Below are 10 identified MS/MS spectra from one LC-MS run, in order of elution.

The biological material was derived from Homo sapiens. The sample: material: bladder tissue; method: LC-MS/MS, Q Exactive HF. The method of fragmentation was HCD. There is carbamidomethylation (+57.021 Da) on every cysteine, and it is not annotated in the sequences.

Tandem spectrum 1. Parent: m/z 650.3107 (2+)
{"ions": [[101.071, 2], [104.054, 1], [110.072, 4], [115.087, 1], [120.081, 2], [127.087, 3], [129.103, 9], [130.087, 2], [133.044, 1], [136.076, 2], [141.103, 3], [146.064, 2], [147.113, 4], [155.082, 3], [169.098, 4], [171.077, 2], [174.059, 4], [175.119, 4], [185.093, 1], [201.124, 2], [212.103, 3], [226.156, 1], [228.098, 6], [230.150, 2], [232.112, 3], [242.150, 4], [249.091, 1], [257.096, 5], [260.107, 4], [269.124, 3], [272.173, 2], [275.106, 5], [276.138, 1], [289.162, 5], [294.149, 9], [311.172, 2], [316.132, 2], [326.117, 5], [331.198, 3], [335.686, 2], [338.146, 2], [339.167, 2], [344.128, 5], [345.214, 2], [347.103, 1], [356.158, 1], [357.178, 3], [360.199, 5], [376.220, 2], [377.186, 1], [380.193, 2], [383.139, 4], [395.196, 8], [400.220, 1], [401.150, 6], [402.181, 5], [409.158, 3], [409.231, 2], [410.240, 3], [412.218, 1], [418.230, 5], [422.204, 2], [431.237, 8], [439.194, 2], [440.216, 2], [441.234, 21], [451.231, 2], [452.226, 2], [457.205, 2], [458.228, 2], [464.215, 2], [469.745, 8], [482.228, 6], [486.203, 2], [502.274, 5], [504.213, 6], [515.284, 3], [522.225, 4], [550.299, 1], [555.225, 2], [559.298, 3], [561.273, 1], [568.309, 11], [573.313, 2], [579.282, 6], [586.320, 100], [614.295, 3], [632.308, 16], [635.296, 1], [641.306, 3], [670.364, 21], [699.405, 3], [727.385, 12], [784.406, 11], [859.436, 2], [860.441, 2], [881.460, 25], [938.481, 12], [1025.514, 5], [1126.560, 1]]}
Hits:
- (+42.01)-MTSGPGGPAAAAGGR | 0.99
Ions assigned:
  104.054 M immonium
  146.064 a1
  174.059 b1
  175.119 y1
  212.103 int(GPG)
  257.096 b2-H2O
  269.124 int(GPGG)
  275.106 b2
  289.162 y3
  311.172 int(PAAA)
  335.686 y8^2
  344.128 b3-H2O
  360.199 y4
  380.193 int(PGGPA)
  401.150 b4-H2O
  431.237 y5
  441.234 y11^2
  451.231 int(PGGPAA)
  469.745 y12^2
  502.274 y6
  555.225 b6-H2O
  573.313 y7
  641.306 parent-H2O^2
  670.364 y8
  727.385 y9
  784.406 y10
  881.460 y11
  938.481 y12
  1025.514 y13
  1126.560 y14

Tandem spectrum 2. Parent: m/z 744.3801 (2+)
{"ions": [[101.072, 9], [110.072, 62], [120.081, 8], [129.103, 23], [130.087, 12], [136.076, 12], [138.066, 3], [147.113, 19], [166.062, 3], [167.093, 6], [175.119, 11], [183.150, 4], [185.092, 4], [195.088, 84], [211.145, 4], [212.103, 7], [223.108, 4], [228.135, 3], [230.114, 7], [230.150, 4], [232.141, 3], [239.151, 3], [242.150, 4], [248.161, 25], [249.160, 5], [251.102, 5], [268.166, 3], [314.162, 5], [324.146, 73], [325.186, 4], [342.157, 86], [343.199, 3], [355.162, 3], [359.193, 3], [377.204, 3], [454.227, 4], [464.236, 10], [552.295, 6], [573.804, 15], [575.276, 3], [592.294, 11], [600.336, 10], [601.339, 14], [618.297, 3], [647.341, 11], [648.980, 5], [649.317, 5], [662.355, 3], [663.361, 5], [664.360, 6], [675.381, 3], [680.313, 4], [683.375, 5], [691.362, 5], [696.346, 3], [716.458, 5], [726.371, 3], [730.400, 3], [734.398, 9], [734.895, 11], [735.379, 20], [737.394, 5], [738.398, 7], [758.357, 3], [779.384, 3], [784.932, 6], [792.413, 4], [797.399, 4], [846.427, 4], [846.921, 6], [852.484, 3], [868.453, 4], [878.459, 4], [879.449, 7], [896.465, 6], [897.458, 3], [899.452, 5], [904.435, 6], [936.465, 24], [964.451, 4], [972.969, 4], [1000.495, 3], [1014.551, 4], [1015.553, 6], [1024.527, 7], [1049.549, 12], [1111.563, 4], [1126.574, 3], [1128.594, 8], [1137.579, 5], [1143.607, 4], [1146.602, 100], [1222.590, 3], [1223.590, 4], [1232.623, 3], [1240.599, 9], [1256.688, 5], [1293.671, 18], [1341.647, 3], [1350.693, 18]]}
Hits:
- HGFPLGSTVQSETK | 0.99
Ions assigned:
  101.072 Q immonium
  110.072 H immonium
  120.081 F immonium
  129.103 y1-H2O
  130.087 y1-NH3
  147.113 y1
  167.093 a2
  183.150 int(PL-CO)
  195.088 b2
  211.145 int(PL)
  228.135 int(VQ)
  230.150 y2-H2O
  248.161 y2
  268.166 int(PLG)
  314.162 a3
  324.146 b3-H2O
  342.157 b3
  359.193 y3-H2O
  377.204 y3
  464.236 y4
  552.295 b5
  573.804 y11^2
  592.294 y5
  647.341 y12^2
  691.362 y6
  696.346 b7
  735.379 parent-H2O^2
  779.384 b8-H2O
  792.413 y7
  797.399 b8
  878.459 b9-H2O
  879.449 y8
  896.465 b9
  936.465 y9
  1024.527 b10
  1049.549 y10
  1111.563 b11
  1128.594 y11-H2O
  1146.602 y11
  1222.590 b12-H2O
  1223.590 b12-H2O M+1
  1240.599 b12
  1293.671 y12
  1341.647 b13
  1350.693 y13

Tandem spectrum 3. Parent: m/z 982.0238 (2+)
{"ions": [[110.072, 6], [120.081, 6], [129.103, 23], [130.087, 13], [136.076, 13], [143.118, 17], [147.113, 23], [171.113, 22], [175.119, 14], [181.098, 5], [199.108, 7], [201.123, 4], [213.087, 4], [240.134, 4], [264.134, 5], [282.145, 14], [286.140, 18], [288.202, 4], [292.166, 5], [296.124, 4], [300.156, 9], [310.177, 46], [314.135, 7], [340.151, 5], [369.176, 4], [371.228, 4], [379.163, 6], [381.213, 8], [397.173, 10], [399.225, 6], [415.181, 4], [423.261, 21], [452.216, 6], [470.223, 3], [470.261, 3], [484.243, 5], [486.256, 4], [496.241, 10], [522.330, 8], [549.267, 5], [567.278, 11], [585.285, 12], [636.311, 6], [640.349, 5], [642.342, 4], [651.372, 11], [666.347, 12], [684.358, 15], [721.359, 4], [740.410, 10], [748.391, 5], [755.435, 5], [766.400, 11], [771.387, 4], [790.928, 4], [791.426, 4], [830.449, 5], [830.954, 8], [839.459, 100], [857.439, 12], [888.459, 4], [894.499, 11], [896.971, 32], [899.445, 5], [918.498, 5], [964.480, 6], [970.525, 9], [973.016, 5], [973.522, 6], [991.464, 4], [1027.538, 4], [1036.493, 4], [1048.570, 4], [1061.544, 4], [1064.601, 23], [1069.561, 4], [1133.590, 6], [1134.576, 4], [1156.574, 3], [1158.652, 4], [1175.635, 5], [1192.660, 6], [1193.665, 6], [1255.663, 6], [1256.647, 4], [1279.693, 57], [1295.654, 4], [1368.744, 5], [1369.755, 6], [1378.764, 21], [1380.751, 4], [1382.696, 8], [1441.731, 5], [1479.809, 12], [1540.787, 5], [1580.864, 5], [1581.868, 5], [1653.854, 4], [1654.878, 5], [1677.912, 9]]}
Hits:
- AVDPTTVSQGLKDEVLYK | 0.99
Ions assigned:
  129.103 y1-H2O
  130.087 y1-NH3
  136.076 Y immonium
  143.118 a2
  147.113 y1
  171.113 b2
  181.098 int(PT-H2O)
  199.108 int(PT)
  201.123 int(TV)
  213.087 int(DP)
  282.145 int(PTT-H2O)
  286.140 b3
  292.166 y2-H2O
  296.124 int(DPT-H2O)
  300.156 int(PTT)
  310.177 y2
  314.135 int(DPT)
  399.225 int(PTTV)
  415.181 int(DPTT)
  423.261 y3
  484.243 b5
  486.256 int(LKDE)
  522.330 y4
  567.278 b6-H2O
  585.285 b6
  640.349 y11^2
  651.372 y5
  666.347 b7-H2O
  684.358 b7
  721.359 b14^2
  740.410 y13^2
  748.391 y6-H2O
  766.400 y6
  771.387 b8
  790.928 y14^2
  791.426 y14^2 M+1
  830.449 y15-H2O^2
  830.954 y15-H2O^2 M+1
  839.459 y15^2
  888.459 y16-NH3^2
  894.499 y7
  896.971 y16^2
  899.445 b9
  973.016 parent-H2O^2
  973.522 parent-H2O^2 M+1
  1064.601 y9
  1069.561 b11
  1175.635 y10-NH3
  1192.660 y10
  1193.665 y10 M+1
  1279.693 y11
  1295.654 b13-NH3
  1378.764 y12
  1441.731 b14
  1479.809 y13
  1540.787 b15
  1580.864 y14
  1581.868 y14 M+1
  1677.912 y15

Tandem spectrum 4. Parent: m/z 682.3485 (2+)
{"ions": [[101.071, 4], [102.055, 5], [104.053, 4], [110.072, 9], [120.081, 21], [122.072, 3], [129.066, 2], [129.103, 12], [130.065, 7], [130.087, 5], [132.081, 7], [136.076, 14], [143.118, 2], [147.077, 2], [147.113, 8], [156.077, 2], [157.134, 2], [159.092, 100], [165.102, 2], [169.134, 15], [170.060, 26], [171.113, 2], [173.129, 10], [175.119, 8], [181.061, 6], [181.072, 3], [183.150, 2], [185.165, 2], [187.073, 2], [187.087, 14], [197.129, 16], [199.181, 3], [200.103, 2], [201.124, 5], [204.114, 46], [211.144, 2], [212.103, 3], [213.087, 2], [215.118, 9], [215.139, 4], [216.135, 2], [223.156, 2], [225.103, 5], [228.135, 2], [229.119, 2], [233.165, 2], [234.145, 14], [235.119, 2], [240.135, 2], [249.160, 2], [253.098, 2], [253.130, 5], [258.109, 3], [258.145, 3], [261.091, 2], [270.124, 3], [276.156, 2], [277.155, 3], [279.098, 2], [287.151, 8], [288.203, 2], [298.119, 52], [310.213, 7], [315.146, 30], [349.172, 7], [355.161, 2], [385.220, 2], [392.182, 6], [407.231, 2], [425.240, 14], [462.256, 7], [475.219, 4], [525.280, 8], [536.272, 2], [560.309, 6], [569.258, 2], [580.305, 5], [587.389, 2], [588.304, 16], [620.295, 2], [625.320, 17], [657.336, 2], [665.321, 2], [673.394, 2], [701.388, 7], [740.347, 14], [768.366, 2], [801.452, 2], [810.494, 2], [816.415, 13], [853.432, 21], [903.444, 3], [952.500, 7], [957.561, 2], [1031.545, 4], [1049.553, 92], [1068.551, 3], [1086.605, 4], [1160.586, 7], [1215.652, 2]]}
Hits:
- WQPVIDYIDSK | 0.99
Ions assigned:
  101.071 Q immonium
  129.103 y1-H2O
  130.087 y1-NH3
  136.076 Y immonium
  147.113 y1
  159.092 W immonium
  169.134 int(PV-CO)
  197.129 int(PV)
  201.124 int(ID-CO)
  216.135 y2-H2O
  229.119 int(ID)
  234.145 y2
  249.160 int(YI-CO)
  277.155 int(YI)
  279.098 int(DY)
  287.151 a2
  298.119 b2-NH3
  310.213 int(PVI)
  315.146 b2
  349.172 y3
  392.182 int(IDY)
  425.240 int(PVID)
  462.256 y4
  525.280 y9^2
  580.305 y10-H2O^2
  588.304 int(PVIDY)
  625.320 y5
  701.388 int(PVIDYI)
  740.347 y6
  853.432 y7
  952.500 y8
  1031.545 y9-H2O
  1049.553 y9
  1160.586 y10-NH3

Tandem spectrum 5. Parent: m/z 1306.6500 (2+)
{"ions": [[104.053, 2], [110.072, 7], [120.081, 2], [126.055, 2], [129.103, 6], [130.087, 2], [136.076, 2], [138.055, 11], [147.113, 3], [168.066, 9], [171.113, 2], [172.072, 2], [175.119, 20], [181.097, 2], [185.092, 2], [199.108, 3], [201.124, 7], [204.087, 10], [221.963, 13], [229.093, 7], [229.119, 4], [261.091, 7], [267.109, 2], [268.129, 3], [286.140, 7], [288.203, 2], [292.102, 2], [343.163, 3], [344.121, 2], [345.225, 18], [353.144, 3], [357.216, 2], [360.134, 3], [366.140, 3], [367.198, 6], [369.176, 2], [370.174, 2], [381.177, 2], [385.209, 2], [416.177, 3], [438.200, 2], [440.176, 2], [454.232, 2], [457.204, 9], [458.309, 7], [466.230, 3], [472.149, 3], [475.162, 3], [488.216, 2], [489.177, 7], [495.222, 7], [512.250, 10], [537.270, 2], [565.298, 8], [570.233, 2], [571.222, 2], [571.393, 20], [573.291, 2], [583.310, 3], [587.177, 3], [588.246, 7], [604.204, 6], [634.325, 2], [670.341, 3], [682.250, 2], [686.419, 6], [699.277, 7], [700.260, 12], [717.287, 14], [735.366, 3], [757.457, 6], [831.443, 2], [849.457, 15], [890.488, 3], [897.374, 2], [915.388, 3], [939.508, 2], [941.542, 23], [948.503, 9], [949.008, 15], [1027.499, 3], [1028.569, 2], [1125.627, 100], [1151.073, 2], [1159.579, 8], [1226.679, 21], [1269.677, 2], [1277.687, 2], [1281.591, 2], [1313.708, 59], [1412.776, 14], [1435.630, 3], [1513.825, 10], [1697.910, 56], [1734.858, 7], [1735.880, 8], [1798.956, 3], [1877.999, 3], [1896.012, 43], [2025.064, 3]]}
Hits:
- DINGGMEPTPSTVSTPSPSADLLGLR | 0.99
Ions assigned:
  104.053 M immonium
  171.113 int(LG)
  172.072 int(NG)
  175.119 y1
  181.097 int(PT-H2O)
  185.092 int(PS)
  199.108 int(PT)
  201.124 a2
  229.093 int(NGG)
  229.119 b2
  261.091 int(ME)
  268.129 int(TPS-H2O)
  286.140 int(TPS)
  288.203 y2
  343.163 b3
  345.225 y3
  360.134 int(NGGM)
  369.176 int(PSPS)
  385.209 int(PSTV)
  440.176 b5-NH3
  457.204 b5
  458.309 y4
  570.233 b6-H2O
  571.222 b6-NH3
  571.393 y5
  573.291 int(PSTVST)
  583.310 int(PTPSTV)
  588.246 b6
  686.419 y6
  699.277 b7-H2O
  700.260 b7-NH3
  717.287 b7
  757.457 y7
  849.457 y17^2
  897.374 b9-H2O
  915.388 b9
  939.508 y19-H2O^2
  941.542 y9
  948.503 y19^2
  949.008 y19^2 M+1
  1028.569 y10
  1125.627 y11
  1226.679 y12
  1281.591 b13-H2O
  1313.708 y13
  1412.776 y14
  1513.825 y15
  1697.910 y17
  1798.956 y18
  1877.999 y19-H2O
  1896.012 y19
  2025.064 y20

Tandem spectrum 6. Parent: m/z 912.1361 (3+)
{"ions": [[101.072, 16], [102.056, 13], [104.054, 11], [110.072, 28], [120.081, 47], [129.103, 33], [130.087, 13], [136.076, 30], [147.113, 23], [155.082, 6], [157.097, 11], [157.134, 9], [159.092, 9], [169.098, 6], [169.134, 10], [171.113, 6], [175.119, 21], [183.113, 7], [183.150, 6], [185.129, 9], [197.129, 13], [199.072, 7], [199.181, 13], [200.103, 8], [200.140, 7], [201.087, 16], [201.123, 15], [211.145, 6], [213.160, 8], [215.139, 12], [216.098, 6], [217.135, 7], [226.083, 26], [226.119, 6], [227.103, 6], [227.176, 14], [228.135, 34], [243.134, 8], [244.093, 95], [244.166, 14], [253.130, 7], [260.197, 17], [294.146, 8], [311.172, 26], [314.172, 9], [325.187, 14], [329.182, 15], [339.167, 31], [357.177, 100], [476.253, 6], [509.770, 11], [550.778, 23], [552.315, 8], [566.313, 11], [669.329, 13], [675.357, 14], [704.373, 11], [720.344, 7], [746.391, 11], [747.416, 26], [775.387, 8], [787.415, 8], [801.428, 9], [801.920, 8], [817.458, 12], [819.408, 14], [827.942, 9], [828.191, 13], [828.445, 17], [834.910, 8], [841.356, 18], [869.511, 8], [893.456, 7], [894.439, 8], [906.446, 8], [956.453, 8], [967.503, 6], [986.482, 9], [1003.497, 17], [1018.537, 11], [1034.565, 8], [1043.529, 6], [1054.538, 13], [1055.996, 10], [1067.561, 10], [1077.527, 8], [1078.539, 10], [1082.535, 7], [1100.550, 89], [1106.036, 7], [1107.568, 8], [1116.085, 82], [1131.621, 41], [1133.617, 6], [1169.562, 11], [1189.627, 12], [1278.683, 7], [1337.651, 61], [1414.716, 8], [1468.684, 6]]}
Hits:
- Q(+0.98)NIFPPSATLHLSNIPPSVSEEDLK | 0.95
Ions assigned:
  102.056 a1
  110.072 H immonium
  120.081 F immonium
  129.103 y1-H2O
  130.087 y1-NH3
  147.113 y1
  183.113 int(LS-H2O)
  183.150 int(IP-CO)
  197.129 int(TL-H2O)
  200.140 int(NI-CO)
  201.123 int(LS)
  211.145 int(IP)
  215.139 int(TL)
  216.098 a2
  226.083 b2-H2O
  228.135 int(NI)
  244.093 b2
  260.197 y2
  325.187 int(NIP)
  329.182 a3
  339.167 b3-H2O
  357.177 b3
  550.778 y10^2
  704.373 b13^2
  720.344 y6
  819.408 y7
  906.446 y8
  986.482 y9-NH3
  1003.497 y9
  1067.561 y20^2
  1082.535 y10-H2O
  1100.550 y10
  1107.568 b21-NH3^2
  1116.085 b21^2
  1189.627 y22^2
  1414.716 y13

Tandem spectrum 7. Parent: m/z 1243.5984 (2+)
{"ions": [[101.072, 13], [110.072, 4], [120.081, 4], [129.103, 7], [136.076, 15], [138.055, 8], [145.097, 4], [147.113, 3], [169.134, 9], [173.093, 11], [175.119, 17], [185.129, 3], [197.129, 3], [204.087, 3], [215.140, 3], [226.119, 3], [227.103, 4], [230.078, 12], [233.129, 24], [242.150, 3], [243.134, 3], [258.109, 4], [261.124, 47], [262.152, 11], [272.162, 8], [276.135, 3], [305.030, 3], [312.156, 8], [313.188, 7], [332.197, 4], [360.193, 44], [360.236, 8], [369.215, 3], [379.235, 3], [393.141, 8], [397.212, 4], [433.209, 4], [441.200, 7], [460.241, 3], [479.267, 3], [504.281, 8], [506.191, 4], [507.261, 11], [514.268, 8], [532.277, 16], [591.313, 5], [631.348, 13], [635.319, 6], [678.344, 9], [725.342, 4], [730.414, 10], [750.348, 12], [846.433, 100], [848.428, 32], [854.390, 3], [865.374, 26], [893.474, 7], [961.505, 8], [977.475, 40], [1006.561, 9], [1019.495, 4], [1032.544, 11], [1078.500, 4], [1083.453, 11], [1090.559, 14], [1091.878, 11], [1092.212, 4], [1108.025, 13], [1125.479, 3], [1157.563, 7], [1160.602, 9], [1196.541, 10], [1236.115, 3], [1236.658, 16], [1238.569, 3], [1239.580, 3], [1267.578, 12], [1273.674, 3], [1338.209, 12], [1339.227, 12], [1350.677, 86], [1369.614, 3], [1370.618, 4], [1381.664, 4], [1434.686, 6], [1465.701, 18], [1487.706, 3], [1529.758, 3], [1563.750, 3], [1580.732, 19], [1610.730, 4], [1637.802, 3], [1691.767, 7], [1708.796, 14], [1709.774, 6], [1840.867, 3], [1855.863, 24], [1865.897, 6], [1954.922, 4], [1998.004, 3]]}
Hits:
- TAVPYVFQDDPYLMPASSLESR | 0.99
Ions assigned:
  101.072 Q immonium
  120.081 F immonium
  136.076 Y immonium
  145.097 a2
  169.134 int(VP-CO)
  173.093 b2
  175.119 y1
  197.129 int(VP)
  215.140 int(LE-CO)
  233.129 int(PY-CO)
  243.134 int(LE)
  261.124 int(PY)
  262.152 y2
  272.162 b3
  276.135 int(FQ)
  360.193 int(VPY)
  369.215 b4
  504.281 y4
  506.191 int(FQDD)
  507.261 int(PYVF)
  514.268 b5-H2O
  532.277 b5
  591.313 y5
  631.348 b6
  635.319 int(PYVFQ)
  678.344 y6
  750.348 int(PYVFQD)
  846.433 y8
  977.475 y9
  1090.559 y10
  1108.025 y19^2
  1157.563 y20^2
  1350.677 y12
  1465.701 y13
  1580.732 y14
  1691.767 y15-NH3
  1708.796 y15
  1855.863 y16
  1954.922 y17

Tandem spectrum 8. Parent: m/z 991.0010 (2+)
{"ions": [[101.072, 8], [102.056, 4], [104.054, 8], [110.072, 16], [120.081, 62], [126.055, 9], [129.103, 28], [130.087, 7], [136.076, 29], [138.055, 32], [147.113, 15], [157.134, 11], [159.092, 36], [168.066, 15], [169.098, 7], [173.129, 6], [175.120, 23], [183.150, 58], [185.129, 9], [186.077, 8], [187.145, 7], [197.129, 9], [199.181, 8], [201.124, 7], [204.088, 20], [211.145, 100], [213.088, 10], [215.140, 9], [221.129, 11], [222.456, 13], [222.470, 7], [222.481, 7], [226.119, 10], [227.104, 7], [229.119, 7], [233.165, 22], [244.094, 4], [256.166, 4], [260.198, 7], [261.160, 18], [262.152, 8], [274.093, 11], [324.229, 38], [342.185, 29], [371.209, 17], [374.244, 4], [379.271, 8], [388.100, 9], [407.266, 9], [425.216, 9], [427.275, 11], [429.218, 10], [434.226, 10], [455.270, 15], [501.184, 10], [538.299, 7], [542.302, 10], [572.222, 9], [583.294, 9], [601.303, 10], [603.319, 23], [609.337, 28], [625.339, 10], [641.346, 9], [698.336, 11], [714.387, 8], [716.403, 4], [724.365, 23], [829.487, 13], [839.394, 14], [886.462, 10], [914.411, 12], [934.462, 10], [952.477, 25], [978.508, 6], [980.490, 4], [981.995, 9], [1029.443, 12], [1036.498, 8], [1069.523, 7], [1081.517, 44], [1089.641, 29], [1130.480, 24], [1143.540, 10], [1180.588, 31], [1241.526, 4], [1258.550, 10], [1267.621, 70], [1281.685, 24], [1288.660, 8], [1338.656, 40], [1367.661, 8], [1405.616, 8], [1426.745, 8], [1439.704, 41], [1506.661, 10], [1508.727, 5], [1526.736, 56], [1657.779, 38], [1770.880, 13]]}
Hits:
- LPIMSTASVEIDDALYSR | 0.99
Ions assigned:
  102.056 E immonium
  104.054 M immonium
  136.076 Y immonium
  157.134 int(AL-CO)
  175.120 y1
  183.150 a2
  185.129 int(AL)
  201.124 int(VE-CO)
  211.145 b2
  229.119 int(VE)
  262.152 y2
  324.229 b3
  342.185 int(PIM)
  425.216 y3
  427.275 a4
  429.218 int(PIMS)
  455.270 b4
  538.299 y4
  542.302 b5
  601.303 int(PIMSTA)
  609.337 y5
  625.339 b6-H2O
  714.387 b7
  724.365 y6
  839.394 y7
  934.462 y17^2
  952.477 y8
  981.995 parent-H2O^2
  1081.517 y9
  1180.588 y10
  1267.621 y11
  1338.656 y12
  1439.704 y13
  1508.727 y14-H2O
  1526.736 y14
  1657.779 y15

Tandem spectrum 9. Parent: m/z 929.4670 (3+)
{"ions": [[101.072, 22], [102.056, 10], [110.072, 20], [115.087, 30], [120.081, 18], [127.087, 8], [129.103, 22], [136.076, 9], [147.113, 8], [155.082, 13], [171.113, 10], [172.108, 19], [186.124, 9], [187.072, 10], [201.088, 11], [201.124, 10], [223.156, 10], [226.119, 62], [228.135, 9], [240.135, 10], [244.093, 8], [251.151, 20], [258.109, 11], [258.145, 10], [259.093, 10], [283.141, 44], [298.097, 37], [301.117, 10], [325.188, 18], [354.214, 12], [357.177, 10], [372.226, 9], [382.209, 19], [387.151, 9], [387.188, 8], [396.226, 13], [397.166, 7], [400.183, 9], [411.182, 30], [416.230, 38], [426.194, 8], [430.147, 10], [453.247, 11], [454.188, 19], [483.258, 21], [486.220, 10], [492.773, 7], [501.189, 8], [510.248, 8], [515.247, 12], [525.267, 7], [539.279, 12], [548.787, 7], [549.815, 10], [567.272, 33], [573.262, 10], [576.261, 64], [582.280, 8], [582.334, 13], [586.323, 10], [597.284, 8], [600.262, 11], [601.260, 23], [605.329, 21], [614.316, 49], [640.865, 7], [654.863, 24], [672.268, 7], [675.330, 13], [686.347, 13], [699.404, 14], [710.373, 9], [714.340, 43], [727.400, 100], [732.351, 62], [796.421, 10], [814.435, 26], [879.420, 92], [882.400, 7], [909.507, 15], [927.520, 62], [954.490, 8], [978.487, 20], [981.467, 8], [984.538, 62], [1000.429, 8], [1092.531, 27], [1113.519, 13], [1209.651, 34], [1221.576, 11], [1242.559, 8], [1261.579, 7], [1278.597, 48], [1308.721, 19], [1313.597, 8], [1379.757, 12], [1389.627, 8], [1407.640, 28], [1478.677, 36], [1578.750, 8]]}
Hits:
- KEEQVISLGPQVAEGENVFGVCHIF | 0.99
Ions assigned:
  101.072 Q immonium
  102.056 E immonium
  110.072 H immonium
  120.081 F immonium
  127.087 int(GP-CO)
  155.082 int(GP)
  171.113 int(LG)
  187.072 int(EG)
  201.088 int(AE)
  201.124 int(IS)
  223.156 int(HI-CO)
  226.119 int(PQ)
  228.135 int(QV)
  240.135 b2-H2O
  244.093 int(EN)
  251.151 int(HI)
  258.109 int(EQ)
  258.145 b2
  259.093 int(EE)
  283.141 int(GPQ)
  298.097 int(CH)
  301.117 int(GEN)
  325.188 int(PQV)
  357.177 int(EQV)
  382.209 int(GPQV)
  387.151 int(EEQ)
  387.188 b3
  396.226 int(LGPQ)
  397.166 int(VCH)
  400.183 int(GENV)
  411.182 int(CHI)
  416.230 y3
  454.188 int(GVCH)
  486.220 int(EEQV)
  492.773 b9^2
  510.248 int(VCHI)
  515.247 b4
  525.267 int(PQVAE)
  576.261 y4
  586.323 a5
  597.284 b5-NH3
  605.329 b11^2
  614.316 b5
  654.863 b12^2
  675.330 y5
  699.404 a6
  710.373 b6-NH3
  727.400 b6
  732.351 y6
  796.421 b7-H2O
  814.435 b7
  879.420 y7
  909.507 b8-H2O
  927.520 b8
  954.490 b18^2
  978.487 y8
  984.538 b9
  1092.531 y9
  1209.651 b11
  1221.576 y10
  1261.579 y11-NH3
  1278.597 y11
  1308.721 b12
  1379.757 b13
  1389.627 y12-H2O
  1407.640 y12
  1478.677 y13

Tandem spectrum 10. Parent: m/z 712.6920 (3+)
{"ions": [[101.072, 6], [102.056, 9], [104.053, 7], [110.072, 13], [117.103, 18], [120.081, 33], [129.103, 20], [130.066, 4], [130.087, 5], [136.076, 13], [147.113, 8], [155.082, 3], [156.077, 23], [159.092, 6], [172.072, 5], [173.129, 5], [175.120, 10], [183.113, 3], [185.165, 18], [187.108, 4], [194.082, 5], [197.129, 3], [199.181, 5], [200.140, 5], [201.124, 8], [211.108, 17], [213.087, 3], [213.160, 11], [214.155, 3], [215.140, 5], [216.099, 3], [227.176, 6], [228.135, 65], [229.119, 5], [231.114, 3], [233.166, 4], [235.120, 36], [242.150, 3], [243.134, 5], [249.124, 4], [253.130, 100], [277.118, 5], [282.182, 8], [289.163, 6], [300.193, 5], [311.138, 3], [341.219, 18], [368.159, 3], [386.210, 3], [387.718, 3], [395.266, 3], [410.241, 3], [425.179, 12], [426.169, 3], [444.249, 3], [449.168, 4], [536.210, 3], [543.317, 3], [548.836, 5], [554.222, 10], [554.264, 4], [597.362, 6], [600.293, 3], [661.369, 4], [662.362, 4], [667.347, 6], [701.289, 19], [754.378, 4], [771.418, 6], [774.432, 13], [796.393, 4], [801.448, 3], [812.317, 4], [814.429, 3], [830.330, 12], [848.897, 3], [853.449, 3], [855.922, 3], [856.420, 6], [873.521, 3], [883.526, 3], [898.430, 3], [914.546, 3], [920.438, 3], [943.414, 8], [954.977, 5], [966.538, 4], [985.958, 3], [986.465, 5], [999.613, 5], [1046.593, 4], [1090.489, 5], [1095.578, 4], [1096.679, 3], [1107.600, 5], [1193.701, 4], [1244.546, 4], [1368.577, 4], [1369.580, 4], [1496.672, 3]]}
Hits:
- VQIVSIKDYFLEFEGDPH | 0.99
Ions assigned:
  101.072 Q immonium
  102.056 E immonium
  110.072 H immonium
  120.081 F immonium
  136.076 Y immonium
  156.077 y1
  173.129 int(SI-CO)
  183.113 int(SI-H2O)
  185.165 int(IV-CO)
  187.108 int(VS)
  200.140 a2
  201.124 int(SI)
  211.108 b2-NH3
  213.087 int(DP)
  213.160 int(IV)
  214.155 int(QI-CO)
  215.140 int(LE-CO)
  228.135 b2
  235.120 y2-H2O
  242.150 int(QI)
  243.134 int(LE)
  249.124 int(EF-CO)
  253.130 y2
  277.118 int(EF)
  282.182 int(IVS-H2O)
  300.193 int(IVS)
  311.138 int(YF)
  341.219 b3
  368.159 y3
  425.179 y4
  426.169 int(DYF)
  444.249 int(SIKD)
  449.168 int(FEGD)
  536.210 y5-H2O
  554.222 y5
  554.264 int(KDYF)
  701.289 y6
  812.317 y7-H2O
  830.330 y7
  848.897 y14^2
  883.526 b8
  898.430 y15^2
  943.414 y8
  954.977 y16^2
  1046.593 b9
  1090.489 y9
  1368.577 y11
  1369.580 y11 M+1
  1496.672 y12